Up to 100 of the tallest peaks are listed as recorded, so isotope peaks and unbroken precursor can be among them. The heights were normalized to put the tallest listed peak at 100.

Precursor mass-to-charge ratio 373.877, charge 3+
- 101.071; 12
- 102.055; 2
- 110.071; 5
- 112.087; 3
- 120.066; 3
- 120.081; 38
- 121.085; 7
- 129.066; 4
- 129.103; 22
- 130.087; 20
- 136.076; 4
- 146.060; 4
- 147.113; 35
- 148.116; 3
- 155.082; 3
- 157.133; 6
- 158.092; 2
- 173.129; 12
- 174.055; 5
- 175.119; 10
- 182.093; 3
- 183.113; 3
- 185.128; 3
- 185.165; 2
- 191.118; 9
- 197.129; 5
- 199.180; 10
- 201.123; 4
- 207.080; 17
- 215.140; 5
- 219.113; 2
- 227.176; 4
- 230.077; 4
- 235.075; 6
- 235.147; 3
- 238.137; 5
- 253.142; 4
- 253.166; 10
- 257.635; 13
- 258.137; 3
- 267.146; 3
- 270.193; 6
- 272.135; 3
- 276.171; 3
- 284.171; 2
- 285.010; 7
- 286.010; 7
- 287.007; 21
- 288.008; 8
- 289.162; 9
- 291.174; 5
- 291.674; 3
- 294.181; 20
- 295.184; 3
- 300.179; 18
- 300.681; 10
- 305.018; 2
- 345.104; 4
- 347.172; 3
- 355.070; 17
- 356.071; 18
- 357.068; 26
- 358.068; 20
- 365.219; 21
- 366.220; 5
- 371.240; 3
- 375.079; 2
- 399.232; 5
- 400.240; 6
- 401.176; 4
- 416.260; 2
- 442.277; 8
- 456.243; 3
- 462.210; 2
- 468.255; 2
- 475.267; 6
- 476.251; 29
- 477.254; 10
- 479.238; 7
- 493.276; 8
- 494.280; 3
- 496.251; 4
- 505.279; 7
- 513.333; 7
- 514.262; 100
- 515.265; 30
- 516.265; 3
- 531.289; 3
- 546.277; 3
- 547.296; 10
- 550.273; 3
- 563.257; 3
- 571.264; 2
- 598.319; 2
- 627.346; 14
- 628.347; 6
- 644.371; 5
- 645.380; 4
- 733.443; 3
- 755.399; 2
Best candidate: LREDIQAFK
Confidence: 0.99
Modifications: none
Elemental formula: C50H82N14O15
Calculated mass: 1118.6084 Da
Intensity explained: 54%
Cleavages seen: 7 of 8
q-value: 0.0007
Source protein: Threonine--tRNA ligase (thrS, Q2SVD8)
Protein positions: 627-635
Precursor neutral mass: 1118.609 Da
Order taken from the database: L1-R2
What each peak is: y1 = 147.11, y2 = 294.18, y3 = 365.22, y3++ = 183.11, y4 = 493.28, b2 = 270.19, b3 = 399.23, b4 = 514.26, b4++ = 257.64, b5 = 627.35, b6 = 755.40, y1-H2O = 129.10, y1-NH3 = 130.09, y2-H2O = 276.17, y4-H2O = 475.27, y4-NH3 = 476.25, b2-NH3 = 253.17, b3-H2O++ = 191.12, b4-H2O = 496.25, a3 = 371.24, internal AF = 219.11, internal QAF = 347.17, internal RED = 401.18, immonium Q = 101.07, immonium E = 102.06, immonium R-NH3 = 112.09, immonium F = 120.08, immonium F isotope = 121.09, y1 isotope = 148.12, b4++ isotope = 258.14, y2 isotope = 295.18, y3 isotope = 366.22, y4-NH3 isotope = 477.25, y4 isotope = 494.28, b4 isotope = 515.27, b4 2nd isotope = 516.27, b5 isotope = 628.35

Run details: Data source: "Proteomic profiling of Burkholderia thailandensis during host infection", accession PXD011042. The study covers Homo sapiens and Burkholderia thailandensis. The study applies BONCAT labelling (azidonorleucine incorporated through an engineered methionyl-tRNA synthetase, then biotin click chemistry and streptavidin enrichment) to Burkholderia thailandensis. It profiles the bacterial proteome during infection of A549 human lung epithelial cells and compares it with bacterial monoculture in LB. Input lysates and enriched eluates were analysed, with three biological replicates per condition for the quantitative comparison. Recorded for this sample: extract: total lysate (input); fraction: gel band 9. Proteins were cut into peptides with trypsin. Which instrument? Q Exactive.